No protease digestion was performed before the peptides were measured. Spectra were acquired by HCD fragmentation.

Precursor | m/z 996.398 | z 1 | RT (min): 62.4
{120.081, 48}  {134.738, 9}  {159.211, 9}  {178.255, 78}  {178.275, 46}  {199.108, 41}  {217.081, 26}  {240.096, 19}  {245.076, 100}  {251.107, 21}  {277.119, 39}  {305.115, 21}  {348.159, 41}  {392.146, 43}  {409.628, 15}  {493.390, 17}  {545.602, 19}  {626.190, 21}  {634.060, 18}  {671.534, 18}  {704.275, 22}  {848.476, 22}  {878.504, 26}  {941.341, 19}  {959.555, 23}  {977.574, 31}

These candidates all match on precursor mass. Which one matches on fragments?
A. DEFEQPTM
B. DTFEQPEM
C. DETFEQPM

Select A (DEFEQPTM). b and y ion matches: 4 for A, 1 for B and 1 for C.

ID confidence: fairly high, 95%
Peak annotations:
- Imm-F, 120.08
- a2, 217.08
- b2, 245.08
- y2, 251.11
- y3, 348.16
- b3, 392.15